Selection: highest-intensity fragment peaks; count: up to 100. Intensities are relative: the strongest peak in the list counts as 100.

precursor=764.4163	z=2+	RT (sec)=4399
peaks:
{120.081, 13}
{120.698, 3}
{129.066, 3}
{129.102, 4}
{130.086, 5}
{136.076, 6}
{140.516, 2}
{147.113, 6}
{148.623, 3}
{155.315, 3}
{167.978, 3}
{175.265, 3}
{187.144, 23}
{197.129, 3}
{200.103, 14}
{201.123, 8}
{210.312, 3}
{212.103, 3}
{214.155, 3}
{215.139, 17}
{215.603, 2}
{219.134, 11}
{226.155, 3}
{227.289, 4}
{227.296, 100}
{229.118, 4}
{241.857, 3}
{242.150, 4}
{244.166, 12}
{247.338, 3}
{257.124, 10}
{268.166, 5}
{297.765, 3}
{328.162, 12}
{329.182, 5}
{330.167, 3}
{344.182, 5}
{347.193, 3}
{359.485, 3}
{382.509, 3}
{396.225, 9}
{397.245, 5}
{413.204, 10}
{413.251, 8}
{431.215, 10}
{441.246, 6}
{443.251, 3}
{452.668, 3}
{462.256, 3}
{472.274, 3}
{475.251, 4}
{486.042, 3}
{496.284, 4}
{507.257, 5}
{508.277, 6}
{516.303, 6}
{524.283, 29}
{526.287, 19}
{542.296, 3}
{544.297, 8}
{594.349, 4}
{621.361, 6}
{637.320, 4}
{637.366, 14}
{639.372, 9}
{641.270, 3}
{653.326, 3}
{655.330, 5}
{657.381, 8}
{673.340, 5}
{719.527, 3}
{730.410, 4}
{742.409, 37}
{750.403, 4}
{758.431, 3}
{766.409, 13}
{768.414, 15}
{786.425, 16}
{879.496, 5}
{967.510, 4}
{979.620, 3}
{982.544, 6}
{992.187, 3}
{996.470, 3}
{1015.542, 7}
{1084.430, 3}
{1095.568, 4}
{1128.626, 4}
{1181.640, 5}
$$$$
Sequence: TIESILEPVAQQIS
ID confidence: firm
PTMs: none
Elemental formula: C67H114N16O24
Calculated monoisotopic mass: 1526.8192 Da
Precursor error: -0.7 ppm
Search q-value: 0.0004
Protein's organism: Homo sapiens
Neutral mass: 1526.818 Da
Cleavage: one end was not made by the enzyme
Stretches of unproven order: T1-I2, P8-V9, I13-S14
Peak annotations: 742.409 -> y7, 524.283 -> int(PVAQQ), 187.144 -> a2, 526.287 -> b5-H2O, 215.139 -> b2, 786.425 -> b7, 768.414 -> b7-H2O, 637.366 -> int(PVAQQI), 328.162 -> int(AQQ), 219.134 -> y2, 413.204 -> b4-H2O, 431.215 -> b4, 396.225 -> int(PVAQ), 639.372 -> b6-H2O, 657.381 -> b6, 544.297 -> b5, 201.123 -> y2-H2O, 516.303 -> a5, 441.246 -> int(AQQI), 982.544 -> b9, 344.182 -> b3, 329.182 -> y3-H2O, 268.166 -> int(PVA), 1181.640 -> b11, 475.251 -> y4, 967.510 -> y9-NH3, 758.431 -> a7, 197.129 -> b2-H2O, 443.251 -> int(IESI), 347.193 -> y3, 330.167 -> y3-NH3

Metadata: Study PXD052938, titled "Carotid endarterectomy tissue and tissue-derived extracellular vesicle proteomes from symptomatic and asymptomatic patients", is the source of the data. Sample from Homo sapiens. Protease: trypsin. Instrument: Orbitrap Exploris 480, HCD.